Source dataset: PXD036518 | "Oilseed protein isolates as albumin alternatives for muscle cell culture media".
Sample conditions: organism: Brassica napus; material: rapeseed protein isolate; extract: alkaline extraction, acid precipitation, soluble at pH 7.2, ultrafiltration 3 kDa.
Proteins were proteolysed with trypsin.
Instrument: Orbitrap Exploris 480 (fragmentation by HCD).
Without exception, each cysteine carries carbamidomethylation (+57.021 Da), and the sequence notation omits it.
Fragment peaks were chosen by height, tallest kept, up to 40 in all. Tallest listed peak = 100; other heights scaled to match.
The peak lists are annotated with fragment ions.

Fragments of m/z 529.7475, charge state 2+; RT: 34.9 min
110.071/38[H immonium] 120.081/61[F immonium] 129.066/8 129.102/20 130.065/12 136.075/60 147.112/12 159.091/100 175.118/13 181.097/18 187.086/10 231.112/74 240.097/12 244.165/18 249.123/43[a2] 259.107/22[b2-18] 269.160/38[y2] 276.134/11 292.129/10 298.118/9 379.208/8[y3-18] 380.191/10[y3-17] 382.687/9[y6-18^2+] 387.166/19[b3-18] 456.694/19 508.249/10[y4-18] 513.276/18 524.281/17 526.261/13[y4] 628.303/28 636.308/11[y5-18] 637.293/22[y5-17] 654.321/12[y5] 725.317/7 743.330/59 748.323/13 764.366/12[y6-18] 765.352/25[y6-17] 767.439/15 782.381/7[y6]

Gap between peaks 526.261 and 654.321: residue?
A residue mass of 128.059, that of glutamine (Q), matches the observed gap of 128.060.

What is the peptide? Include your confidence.
EFQQEQHL
How sure: high

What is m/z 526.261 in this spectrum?
Ion y4 is the peak at m/z 526.261: the last 4 residues (EQHL), charge 1+.

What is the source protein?
Napin-1A (P24565, Brassica napus), residues 8 to 15 (shared; other genes: 3).

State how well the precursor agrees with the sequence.
We calculate m/z 529.7487, so the error is -2.3 ppm.

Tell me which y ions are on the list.
y2, y4, y5 and y6.